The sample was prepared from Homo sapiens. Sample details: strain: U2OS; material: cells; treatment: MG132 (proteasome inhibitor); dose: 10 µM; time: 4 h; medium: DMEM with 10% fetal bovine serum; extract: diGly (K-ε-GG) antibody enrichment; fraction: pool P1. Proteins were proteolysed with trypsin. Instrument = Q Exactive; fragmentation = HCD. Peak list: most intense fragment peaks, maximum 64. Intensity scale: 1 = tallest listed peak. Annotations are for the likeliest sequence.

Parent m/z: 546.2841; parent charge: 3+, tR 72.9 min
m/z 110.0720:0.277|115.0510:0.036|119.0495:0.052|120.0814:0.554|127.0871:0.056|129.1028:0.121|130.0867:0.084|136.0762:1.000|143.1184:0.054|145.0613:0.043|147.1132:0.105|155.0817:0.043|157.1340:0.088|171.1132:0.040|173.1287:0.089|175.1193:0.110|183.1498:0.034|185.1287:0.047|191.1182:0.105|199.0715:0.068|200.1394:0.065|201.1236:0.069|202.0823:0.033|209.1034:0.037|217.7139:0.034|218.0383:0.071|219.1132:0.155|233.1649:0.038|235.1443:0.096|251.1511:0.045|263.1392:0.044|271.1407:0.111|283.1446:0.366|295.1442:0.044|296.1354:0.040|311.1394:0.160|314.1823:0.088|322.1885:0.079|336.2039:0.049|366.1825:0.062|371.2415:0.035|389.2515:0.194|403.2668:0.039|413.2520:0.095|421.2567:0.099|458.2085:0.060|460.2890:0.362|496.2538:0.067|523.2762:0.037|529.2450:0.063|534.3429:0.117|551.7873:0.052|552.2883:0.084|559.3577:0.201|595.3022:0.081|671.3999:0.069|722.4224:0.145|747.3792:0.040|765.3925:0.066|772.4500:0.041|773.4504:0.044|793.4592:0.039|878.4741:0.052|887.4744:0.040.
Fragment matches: {"147.11": "y1 +K", "389.25": "y2 +K(+114.04)", "460.29": "y3 +A", "559.36": "y4 +V", "722.42": "y5 +Y", "793.46": "y6 +A", "311.14": "b2 +YF", "458.21": "b3 +F", "529.25": "b4 +A", "129.10": "y1-H2O", "130.09": "y1-NH3", "371.24": "y2-H2O", "283.14": "a2", "143.12": "int. AV-CO", "171.11": "int. AV", "191.12": "int. FA-CO", "219.11": "int. FA", "235.14": "int. YV-CO", "263.14": "int. YV", "295.14": "int. FF", "314.18": "int. AK(+114.04)", "366.18": "int. FFA", "413.25": "int. VAK(+114.04)", "120.08": "immonium F", "136.08": "immonium Y"}
Proposed peptide: YFFAVDTAYVAK(+114.04)K (confidence 99%)
Calculated mass: 1635.8297 Da | Share of listed intensity explained: 63% | Cleavages seen: 9 of 12 | Protein match: Protein YIF1A (YIF1A, O95070) | Position in protein: 93-105 | Precursor neutral mass: 1635.830 Da | Residues whose order the peaks leave open: Y1-F2, V5-T7